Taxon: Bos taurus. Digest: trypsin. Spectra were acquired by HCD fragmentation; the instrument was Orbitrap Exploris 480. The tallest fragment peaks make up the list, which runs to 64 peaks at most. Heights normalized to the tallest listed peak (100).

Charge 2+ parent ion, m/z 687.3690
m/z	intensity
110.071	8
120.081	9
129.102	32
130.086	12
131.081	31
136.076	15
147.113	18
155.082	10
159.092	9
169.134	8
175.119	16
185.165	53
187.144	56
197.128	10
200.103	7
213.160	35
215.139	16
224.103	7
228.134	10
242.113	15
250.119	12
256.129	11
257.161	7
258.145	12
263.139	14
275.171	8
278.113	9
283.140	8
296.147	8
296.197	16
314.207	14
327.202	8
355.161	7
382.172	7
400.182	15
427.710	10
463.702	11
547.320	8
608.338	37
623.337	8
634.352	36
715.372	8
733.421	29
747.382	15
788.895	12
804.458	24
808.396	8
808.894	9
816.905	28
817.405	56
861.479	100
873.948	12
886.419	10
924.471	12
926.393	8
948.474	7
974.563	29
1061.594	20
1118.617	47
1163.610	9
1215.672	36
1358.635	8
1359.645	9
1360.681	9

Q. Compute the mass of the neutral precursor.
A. It is 1372.723 Da, since (m/z − 1.00728) × 2 gives that value.

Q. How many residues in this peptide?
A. Peptide length = 14 residues.

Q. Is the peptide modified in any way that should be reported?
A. Yes, the peptide has carbamidomethylation on the N-terminus.

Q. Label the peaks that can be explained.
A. 175.119 [y1 +R] | 547.320 [y5] | 634.352 [y6 +S] | 733.421 [y7 +V] | 804.458 [y8 +A] | 861.479 [y9 +G] | 974.563 [y10 +L] | 1061.594 [y11 +S] | 1118.617 [y12 +G] | 1215.672 [y13 +P] | 608.338 [y13^2] | 256.129 [b2 +[+57.0215]-TP] | 400.182 [b4 +GS] | 382.172 [b4-18] | 131.081 [a1] | 228.134 [a2] | 224.103 [internal PGS-18] | 242.113 [internal PGS] | 258.145 [internal GSL]

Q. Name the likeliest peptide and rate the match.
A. [+57.0215]-TPGSLGAVSSALTR, probability 0.85; alternatively none of these, probability 0.15

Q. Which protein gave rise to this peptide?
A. Retinal guanylyl cyclase 1 (GUCY2D, P55203), residues 112 to 125.

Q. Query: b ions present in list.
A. b2 and b4.

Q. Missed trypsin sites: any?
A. Zero.